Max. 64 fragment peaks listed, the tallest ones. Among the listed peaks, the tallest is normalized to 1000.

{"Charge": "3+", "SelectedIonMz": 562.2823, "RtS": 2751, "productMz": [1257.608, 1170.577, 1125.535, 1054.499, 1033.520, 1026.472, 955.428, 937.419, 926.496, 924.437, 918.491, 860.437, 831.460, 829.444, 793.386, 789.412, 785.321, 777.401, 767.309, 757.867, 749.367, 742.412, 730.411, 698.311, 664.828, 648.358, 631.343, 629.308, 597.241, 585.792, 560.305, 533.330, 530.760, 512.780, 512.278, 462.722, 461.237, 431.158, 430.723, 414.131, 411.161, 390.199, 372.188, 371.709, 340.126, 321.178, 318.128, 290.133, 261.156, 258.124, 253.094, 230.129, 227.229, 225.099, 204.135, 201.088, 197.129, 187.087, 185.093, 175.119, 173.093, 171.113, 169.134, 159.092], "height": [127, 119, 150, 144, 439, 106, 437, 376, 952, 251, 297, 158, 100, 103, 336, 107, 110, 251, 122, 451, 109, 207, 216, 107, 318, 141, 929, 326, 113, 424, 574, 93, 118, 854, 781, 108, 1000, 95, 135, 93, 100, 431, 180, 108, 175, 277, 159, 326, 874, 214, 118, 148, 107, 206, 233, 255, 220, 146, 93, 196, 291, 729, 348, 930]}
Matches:
1) VAWASHDSTVAVAEGGK (confidence 99%)
PTMs: none
Chemical formula: C73H113N21O25
Precursor mass error: +2.0 ppm
Explained intensity: 63%
Cleavages seen: 15 of 16
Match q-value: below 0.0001
Protein: Actin-related protein 2/3 complex subunit (arpc1b, Q7T372)
Organism: Danio rerio
Precursor neutral mass: 1683.825 Da
Residues whose order the peaks leave open: G16-K17
Peak assignments:
159.092: imm W
171.113: b_2
173.093: internal AE-CO
187.087: y_4-NH3 2+
201.088: internal AE
204.135: y_2
225.099: internal SH
230.129: internal AW-CO
253.094: internal HD
258.124: internal AW
261.156: y_3
340.126: internal SHD
372.188: y_4-H2O
390.199: y_4
411.161: internal ASHD
461.237: y_5
560.305: y_6
585.792: y_12 2+
629.308: y_13 2+
631.343: y_7
664.828: y_14 2+
730.411: y_8
757.867: y_15 2+
793.386: y_16 2+
831.460: y_9
918.491: y_10
937.419: b_9-H2O
955.428: b_9
1033.520: y_11
1054.499: b_10
1125.535: b_11
1170.577: y_12
1257.608: y_13

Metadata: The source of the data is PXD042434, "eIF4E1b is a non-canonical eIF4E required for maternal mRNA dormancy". This sample is of Danio rerio origin. The enzyme used for digestion was trypsin. Spectra were acquired by HCD fragmentation.